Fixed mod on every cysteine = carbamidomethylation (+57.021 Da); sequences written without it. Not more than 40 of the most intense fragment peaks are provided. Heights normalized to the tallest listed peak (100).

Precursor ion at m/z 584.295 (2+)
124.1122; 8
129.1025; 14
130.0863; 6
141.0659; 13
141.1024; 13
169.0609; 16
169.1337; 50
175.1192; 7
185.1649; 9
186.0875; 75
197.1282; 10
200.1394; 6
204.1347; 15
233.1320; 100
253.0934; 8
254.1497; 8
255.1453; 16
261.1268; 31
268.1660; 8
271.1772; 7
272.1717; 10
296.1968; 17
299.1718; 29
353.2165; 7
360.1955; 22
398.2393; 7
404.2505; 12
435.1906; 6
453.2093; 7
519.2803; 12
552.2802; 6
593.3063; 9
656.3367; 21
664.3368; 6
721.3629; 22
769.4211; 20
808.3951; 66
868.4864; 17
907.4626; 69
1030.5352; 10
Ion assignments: y1 at 175.12, y2 at 272.17, y5 at 593.31, y6 at 664.34, y7 at 721.36, y8 at 808.40, y9 at 907.46, b2 at 261.13, b3 at 360.20, y2-17 at 255.15, b2-64 at 197.13, b3-64 at 296.20, a2 at 233.13
Interpretation: M[Oxidation]IVSGASAYPR [secure, 99%]
PTMs: oxidation on M1
Formula: C50H82N14O16S
Monoisotopic mass: 1166.5754 Da
Cleavages seen: 7 of 10
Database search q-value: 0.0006
Measured neutral mass: 1166.575 Da
Residues whose order the peaks leave open: M1-I2, S7-Y9

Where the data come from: The sample: organism: Clostridium kluyveri-dominated enrichment culture; material: cell pellet; medium: mineral medium. For digestion, trypsin was used. Acquisition: HCD on Q Exactive.